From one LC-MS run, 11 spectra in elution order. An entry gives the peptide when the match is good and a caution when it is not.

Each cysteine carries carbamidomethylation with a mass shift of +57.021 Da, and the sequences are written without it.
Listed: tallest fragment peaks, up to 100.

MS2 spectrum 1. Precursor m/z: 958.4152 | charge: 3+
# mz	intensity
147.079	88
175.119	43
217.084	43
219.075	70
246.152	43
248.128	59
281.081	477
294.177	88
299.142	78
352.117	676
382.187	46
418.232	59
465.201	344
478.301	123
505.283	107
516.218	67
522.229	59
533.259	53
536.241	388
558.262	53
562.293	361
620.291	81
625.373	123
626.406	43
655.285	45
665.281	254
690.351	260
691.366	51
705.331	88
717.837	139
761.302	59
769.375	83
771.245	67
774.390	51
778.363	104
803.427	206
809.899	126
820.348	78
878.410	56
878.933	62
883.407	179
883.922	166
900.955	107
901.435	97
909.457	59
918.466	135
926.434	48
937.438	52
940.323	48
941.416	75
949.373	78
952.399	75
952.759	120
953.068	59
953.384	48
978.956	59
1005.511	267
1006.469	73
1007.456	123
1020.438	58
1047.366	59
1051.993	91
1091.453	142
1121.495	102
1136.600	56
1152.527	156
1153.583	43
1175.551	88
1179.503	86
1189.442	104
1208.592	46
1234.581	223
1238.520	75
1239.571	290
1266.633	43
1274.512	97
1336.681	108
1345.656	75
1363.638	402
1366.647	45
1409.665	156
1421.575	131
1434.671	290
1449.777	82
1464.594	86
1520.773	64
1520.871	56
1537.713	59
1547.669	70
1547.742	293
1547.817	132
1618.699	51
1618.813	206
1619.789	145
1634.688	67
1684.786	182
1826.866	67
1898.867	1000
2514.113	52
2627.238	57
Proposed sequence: S(+79.97)ASASTADFEAAFQGLSM(+15.99)SDIQGSTAAR
Conf.: 35%
Next best: SAS(+79.97)ASTADFEAAFQGLSM(+15.99)SDIQGSTAAR, probability 30%; SASAS(+79.97)TADFEAAFQGLSM(+15.99)SDIQGSTAAR, probability 25%; SASAST(+79.97)ADFEAAFQGLSM(+15.99)SDIQGSTAAR, probability 5%
Ion assignments (top candidate): 175.119 = y_1 | 246.152 = y_2 | 558.262 = b_7-H3PO4 | 562.293 = y_6 | 620.291 = y_12^2+ | 690.351 = y_7 | 705.331 = y_14^2+ | 769.375 = y_15^2+ | 771.245 = b_8 | 803.427 = y_8 | 820.348 = b_9-H3PO4 | 878.410 = y_17^2+ | 901.435 = y_9-NH3 | 918.466 = y_9 | 949.373 = b_10-H3PO4 | 952.399 = prec-H2O^3+ | 1005.511 = y_10 | 1020.438 = b_11-H3PO4 | 1047.366 = b_10 | 1051.993 = y_20^2+ | 1091.453 = b_12-H3PO4 | 1152.527 = y_11 | 1189.442 = b_12 | 1238.520 = b_13-H3PO4 | 1239.571 = y_12 | 1409.665 = y_14 | 1464.594 = b_14 | 1537.713 = y_15 | 1634.688 = b_16 | 1684.786 = y_16 | 1826.866 = y_18

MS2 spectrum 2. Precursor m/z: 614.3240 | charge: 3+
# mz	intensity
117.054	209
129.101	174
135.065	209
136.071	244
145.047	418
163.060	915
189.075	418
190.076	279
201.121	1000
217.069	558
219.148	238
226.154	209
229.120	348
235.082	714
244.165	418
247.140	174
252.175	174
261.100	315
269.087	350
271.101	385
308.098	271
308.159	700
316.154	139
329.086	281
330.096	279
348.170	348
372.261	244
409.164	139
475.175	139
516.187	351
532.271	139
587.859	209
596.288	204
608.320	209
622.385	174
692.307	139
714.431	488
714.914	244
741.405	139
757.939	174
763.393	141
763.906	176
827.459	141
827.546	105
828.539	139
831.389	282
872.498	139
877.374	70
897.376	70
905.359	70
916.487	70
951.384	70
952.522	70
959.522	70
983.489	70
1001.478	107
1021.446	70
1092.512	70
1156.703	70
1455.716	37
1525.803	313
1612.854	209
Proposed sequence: EVSPSPS(+79.97)LHIQTIKPK
Conf.: 75%
Next best: EVSPS(+79.97)PSLHIQTIKPK, probability 10%; other, probability 15%
Ion assignments (top candidate): 201.121 = a_2 | 226.154 = y_2-H2O | 229.120 = b_2 | 244.165 = y_2 | 316.154 = b_3 | 372.261 = y_3 | 608.320 = prec-H2O^3+ | 622.385 = y_11-H3PO4^2+ | 714.431 = y_13-H3PO4^2+ | 757.939 = y_14-H3PO4^2+ | 827.546 = y_7 | 877.374 = b_8 | 1525.803 = y_13 | 1612.854 = y_14

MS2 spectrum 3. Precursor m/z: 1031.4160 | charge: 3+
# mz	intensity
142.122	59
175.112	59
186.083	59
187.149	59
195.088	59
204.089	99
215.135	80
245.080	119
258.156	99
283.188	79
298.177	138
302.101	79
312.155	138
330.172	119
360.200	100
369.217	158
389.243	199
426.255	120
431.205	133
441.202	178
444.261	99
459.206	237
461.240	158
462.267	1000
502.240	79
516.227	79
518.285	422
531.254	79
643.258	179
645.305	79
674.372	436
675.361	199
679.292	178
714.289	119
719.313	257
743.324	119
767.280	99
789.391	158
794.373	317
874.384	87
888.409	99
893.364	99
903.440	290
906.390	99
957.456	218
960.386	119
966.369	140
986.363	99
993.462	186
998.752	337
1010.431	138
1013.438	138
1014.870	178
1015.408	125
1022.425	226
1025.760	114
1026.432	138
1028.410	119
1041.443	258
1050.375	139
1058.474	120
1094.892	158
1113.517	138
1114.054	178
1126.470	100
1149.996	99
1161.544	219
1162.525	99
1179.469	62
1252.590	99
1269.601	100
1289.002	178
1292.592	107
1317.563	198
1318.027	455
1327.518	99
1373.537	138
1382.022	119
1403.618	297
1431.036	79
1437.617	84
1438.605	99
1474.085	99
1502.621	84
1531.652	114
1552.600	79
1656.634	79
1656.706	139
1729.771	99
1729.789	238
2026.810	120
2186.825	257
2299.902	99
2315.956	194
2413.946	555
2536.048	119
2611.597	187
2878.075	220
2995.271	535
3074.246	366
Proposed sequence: LTDEGYGGLSAGHS(+79.97)DM(+15.99)EDEENDGVELEK
Conf.: 98%
Ion assignments: 312.155 = b_3-H2O | 330.172 = b_3 | 389.243 = y_3 | 441.202 = b_4-H2O | 459.206 = b_4 | 516.227 = b_5 | 518.285 = y_4 | 674.372 = y_6 | 679.292 = b_6 | 789.391 = y_7 | 888.409 = b_9-H2O | 903.440 = y_8 | 966.369 = b_18^2+ | 986.363 = y_16^2+ | 993.462 = b_10 | 998.752 = prec-H3PO4^3+ | 1014.870 = y_17^2+ | 1050.375 = y_18^2+ | 1161.544 = y_10 | 1289.002 = y_23^2+ | 1373.537 = y_25-NH3^2+ | 1382.022 = y_25^2+ | 1431.036 = y_26-NH3^2+ | 2186.825 = y_19 | 2299.902 = y_20 | 2315.956 = y_22-H3PO4 | 2413.946 = y_22 | 2536.048 = y_24-H3PO4 | 2878.075 = y_26

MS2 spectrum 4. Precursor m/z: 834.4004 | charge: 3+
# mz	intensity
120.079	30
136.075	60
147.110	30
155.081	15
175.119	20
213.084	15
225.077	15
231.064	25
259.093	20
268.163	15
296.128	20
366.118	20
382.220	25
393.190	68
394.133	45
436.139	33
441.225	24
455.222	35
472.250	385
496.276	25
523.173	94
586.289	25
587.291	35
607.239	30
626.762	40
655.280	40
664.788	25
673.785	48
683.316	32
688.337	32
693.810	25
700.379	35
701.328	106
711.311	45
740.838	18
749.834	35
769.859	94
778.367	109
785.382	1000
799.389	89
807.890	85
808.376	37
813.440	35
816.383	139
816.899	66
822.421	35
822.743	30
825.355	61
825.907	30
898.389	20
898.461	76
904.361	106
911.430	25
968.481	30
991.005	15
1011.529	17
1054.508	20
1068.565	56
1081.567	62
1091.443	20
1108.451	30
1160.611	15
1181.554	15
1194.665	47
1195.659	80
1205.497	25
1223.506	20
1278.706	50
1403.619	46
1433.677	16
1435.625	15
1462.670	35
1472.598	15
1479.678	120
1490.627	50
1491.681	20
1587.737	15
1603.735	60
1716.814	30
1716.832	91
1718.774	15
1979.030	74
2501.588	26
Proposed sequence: DDYEPGNLGFDPLGLLPTDPAER
Conf.: 99%
Ion assignments: 120.079 = imm(F) | 136.075 = imm(Y) | 155.081 = int(PG) | 175.119 = y_1 | 231.064 = b_2 | 393.190 = y_7^2+ | 441.225 = y_8-NH3^2+ | 455.222 = y_4-NH3 | 472.250 = y_4 | 523.173 = b_4 | 688.337 = y_6 | 785.382 = y_7 | 898.461 = y_8 | 904.361 = b_8 | 1011.529 = y_9 | 1068.565 = y_10 | 1091.443 = b_10-NH3 | 1108.451 = b_10 | 1205.497 = b_11-H2O | 1223.506 = b_11 | 1278.706 = y_12 | 1490.627 = b_14 | 1603.735 = b_15 | 1716.814 = b_16 | 1979.030 = y_19

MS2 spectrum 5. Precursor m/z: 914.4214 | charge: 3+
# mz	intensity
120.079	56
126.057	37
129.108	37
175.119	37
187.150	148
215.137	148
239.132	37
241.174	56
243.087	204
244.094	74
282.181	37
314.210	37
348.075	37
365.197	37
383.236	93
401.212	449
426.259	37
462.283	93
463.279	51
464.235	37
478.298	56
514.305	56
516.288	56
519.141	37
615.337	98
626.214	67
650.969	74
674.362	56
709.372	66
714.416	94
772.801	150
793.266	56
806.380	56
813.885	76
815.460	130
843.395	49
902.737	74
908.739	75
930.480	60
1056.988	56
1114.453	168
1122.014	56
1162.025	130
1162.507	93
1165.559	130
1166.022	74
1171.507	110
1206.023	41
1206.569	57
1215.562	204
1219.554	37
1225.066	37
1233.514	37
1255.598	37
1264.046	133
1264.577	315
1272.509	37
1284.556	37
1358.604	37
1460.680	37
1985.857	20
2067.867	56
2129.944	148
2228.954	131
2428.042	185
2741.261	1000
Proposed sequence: TIVSLCNEDSNARS(+79.97)PSDTVTIPER
Conf.: 90%
Next best: TIVSLCNEDSNARSPS(+79.97)DTVTIPER, probability 10%
Ion assignments (top candidate): 175.119 = y_1 | 215.137 = b_2 | 244.094 = int(NE) | 314.210 = b_3 | 383.236 = b_4-H2O | 401.212 = y_3 | 514.305 = y_4 | 615.337 = y_5 | 674.362 = b_6 | 714.416 = y_6 | 813.885 = b_15-H3PO4^2+ | 815.460 = y_7 | 908.739 = prec-NH3^3+ | 930.480 = y_8 | 1114.453 = y_19^2+ | 1122.014 = b_21-H3PO4^2+ | 1162.025 = b_21-H2O^2+ | 1162.507 = b_21-NH3^2+ | 1165.559 = y_21-H3PO4^2+ | 1206.023 = y_21-NH3^2+ | 1219.554 = b_22^2+ | 1264.046 = y_22^2+ | 1460.680 = b_13 | 2067.867 = y_18 | 2129.944 = b_20-H3PO4 | 2428.042 = y_21

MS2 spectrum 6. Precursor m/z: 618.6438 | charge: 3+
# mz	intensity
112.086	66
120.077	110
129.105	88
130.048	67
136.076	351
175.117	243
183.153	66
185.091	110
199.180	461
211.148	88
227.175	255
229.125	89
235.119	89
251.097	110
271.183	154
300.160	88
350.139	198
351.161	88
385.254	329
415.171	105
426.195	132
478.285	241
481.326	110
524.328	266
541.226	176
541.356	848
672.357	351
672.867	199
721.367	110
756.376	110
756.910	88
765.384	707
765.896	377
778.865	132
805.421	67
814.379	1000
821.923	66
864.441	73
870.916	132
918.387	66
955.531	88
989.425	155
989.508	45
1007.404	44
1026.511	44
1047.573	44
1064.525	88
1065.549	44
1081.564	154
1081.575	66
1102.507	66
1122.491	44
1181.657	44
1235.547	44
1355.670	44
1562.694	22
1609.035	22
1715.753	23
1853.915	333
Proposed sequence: IIADYVGS(+79.97)PTTDPLRR
Conf.: 95%
Ion assignments: 112.086 = imm(R-NH3) | 136.076 = imm(Y) | 175.117 = y_1 | 199.180 = a_2 | 227.175 = b_2 | 271.183 = y_4^2+ | 524.328 = y_4-NH3 | 541.356 = y_4 | 672.357 = y_12-H3PO4^2+ | 765.384 = y_14-H3PO4^2+ | 778.865 = y_13^2+ | 814.379 = y_14^2+ | 821.923 = y_15-H3PO4^2+ | 870.916 = y_15^2+ | 955.531 = y_8 | 1081.575 = y_10-H3PO4 | 1853.915 = prec

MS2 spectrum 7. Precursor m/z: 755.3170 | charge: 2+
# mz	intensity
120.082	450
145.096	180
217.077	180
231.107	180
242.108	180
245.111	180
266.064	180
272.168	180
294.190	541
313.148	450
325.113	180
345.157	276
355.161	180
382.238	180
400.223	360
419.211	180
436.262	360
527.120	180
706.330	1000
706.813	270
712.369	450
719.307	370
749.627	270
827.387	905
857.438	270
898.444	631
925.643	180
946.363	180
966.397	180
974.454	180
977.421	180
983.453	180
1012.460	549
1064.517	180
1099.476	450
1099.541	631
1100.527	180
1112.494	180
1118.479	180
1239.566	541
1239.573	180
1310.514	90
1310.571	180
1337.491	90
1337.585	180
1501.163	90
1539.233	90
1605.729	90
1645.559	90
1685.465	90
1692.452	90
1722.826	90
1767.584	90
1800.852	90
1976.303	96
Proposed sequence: TAS(+79.97)ASNADFEAAFK
Conf.: 70%
Next best: TASAS(+79.97)NADFEAAFK, probability 20%; T(+79.97)ASASNADFEAAFK, probability 10%
Ion assignments (top candidate): 120.082 = imm(F) | 145.096 = a_2 | 313.148 = b_4-H3PO4 | 436.262 = y_4 | 706.330 = prec-H3PO4^2+ | 712.369 = y_6 | 827.387 = y_7 | 898.444 = y_8 | 1012.460 = y_9 | 1118.479 = b_12-H3PO4 | 1239.566 = y_12-H3PO4

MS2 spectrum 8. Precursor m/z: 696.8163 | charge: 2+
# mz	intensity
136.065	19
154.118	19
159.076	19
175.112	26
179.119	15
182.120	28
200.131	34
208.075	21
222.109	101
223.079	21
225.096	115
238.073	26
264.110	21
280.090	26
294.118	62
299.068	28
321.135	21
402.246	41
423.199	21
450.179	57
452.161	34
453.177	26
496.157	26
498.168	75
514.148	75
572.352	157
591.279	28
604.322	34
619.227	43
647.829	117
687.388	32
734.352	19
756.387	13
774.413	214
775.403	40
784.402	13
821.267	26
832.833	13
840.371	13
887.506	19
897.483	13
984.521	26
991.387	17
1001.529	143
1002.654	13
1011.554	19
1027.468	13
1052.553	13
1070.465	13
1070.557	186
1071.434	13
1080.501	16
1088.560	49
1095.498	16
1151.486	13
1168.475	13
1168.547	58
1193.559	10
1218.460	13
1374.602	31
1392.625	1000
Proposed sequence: SHS(+79.97)NISDGIQVR
Conf.: 99%
Ion assignments: 225.096 = b_2 | 294.118 = b_3-H3PO4 | 402.246 = y_3 | 572.352 = y_5 | 604.322 = y_11-H3PO4^2+ | 619.227 = b_5 | 647.829 = prec-H3PO4^2+ | 687.388 = y_6 | 756.387 = y_7-H2O | 774.413 = y_7 | 821.267 = b_7 | 887.506 = y_8 | 984.521 = y_9-NH3 | 991.387 = b_9 | 1001.529 = y_9 | 1070.557 = y_10-H3PO4 | 1168.547 = y_10 | 1392.625 = prec

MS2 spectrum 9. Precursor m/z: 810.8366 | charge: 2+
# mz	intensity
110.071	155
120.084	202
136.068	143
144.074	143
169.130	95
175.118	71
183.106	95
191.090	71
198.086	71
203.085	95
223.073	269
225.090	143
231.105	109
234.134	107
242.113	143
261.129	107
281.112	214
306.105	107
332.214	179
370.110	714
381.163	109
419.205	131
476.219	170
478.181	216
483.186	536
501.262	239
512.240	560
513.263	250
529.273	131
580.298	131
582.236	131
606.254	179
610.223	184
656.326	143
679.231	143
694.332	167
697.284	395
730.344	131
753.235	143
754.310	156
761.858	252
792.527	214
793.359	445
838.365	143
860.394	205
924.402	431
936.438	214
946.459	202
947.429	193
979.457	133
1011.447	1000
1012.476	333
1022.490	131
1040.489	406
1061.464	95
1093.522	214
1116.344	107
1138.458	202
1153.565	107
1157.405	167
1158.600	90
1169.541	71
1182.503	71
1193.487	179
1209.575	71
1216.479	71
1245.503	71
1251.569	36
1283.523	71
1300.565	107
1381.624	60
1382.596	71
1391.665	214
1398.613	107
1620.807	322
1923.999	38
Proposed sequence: NS(+79.97)QSLSLNDVLM(+15.99)M(+15.99)G
Conf.: 50%
Next best: NSQS(+79.97)LSLNDVLM(+15.99)M(+15.99)G, probability 40%
Ion assignments (top candidate): 223.073 = y_2 | 370.110 = y_3 | 483.186 = y_4 | 512.240 = b_5-H3PO4 | 610.223 = b_5 | 697.284 = y_6 | 761.858 = prec-H3PO4^2+ | 924.402 = y_8 | 1011.447 = y_9 | 1040.489 = b_10-H3PO4 | 1138.458 = b_10 | 1153.565 = b_11-H3PO4 | 1251.569 = b_11 | 1398.613 = b_12

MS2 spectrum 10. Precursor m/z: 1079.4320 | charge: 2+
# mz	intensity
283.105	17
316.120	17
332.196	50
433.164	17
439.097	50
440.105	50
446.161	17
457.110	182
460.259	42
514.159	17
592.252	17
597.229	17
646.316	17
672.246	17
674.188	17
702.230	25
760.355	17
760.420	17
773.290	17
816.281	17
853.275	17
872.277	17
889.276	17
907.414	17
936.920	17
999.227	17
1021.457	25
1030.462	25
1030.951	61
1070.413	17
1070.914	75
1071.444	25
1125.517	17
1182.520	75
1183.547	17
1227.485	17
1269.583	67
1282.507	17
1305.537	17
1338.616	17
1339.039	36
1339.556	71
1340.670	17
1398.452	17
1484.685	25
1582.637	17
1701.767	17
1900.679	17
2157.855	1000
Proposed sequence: TS(+79.97)SGNM(+15.99)GSASGTTYGGWQGQK
Conf.: 30%
Next best: TSS(+79.97)GNM(+15.99)GSASGTTYGGWQGQK, probability 30%; T(+79.97)SSGNM(+15.99)GSASGTTYGGWQGQK, probability 25%
Ion assignments (top candidate): 332.196 = y_3 | 460.259 = y_4 | 674.188 = b_6 | 889.276 = b_9 | 1030.462 = prec-H3PO4^2+ | 1070.413 = prec-H2O^2+ | 1070.914 = prec-NH3^2+ | 1125.517 = y_10 | 1269.583 = y_12 | 1484.685 = y_15 | 2157.855 = prec

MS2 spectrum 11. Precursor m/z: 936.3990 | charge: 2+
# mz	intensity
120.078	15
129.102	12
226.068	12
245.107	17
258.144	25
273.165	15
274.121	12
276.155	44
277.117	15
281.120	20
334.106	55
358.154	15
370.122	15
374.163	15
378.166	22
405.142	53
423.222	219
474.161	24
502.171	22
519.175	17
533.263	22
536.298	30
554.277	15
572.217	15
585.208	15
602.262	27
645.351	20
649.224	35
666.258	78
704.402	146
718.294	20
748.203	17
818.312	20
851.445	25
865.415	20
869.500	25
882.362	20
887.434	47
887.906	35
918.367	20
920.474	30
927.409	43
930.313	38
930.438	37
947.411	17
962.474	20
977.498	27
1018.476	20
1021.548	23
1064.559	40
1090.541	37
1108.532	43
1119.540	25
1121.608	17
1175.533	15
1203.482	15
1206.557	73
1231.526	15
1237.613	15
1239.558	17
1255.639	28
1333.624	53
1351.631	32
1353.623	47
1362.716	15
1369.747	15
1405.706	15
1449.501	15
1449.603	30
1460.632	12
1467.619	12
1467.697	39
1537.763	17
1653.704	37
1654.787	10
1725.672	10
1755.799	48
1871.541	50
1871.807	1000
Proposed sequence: AM(+15.99)DANFSTS(+79.97)FPAIFEK
Conf.: 90%
Ion assignments: 129.102 = y_1-H2O | 258.144 = y_2-H2O | 276.155 = y_2 | 334.106 = b_3 | 405.142 = b_4 | 423.222 = y_3 | 536.298 = y_4 | 649.224 = b_6-NH3 | 666.258 = b_6 | 704.402 = y_6 | 920.474 = y_8-H3PO4 | 927.409 = prec-H2O^2+ | 1018.476 = y_8 | 1021.548 = y_9-H3PO4 | 1206.557 = y_10 | 1255.639 = y_11-H3PO4 | 1353.623 = y_11 | 1449.603 = b_13 | 1653.704 = y_14 | 1725.672 = b_15

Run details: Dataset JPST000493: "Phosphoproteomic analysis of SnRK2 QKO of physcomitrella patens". Conditions of this sample: organism: Physcomitrella patens. Digestion: trypsin. The instrument in this experiment was TripleTOF 5600.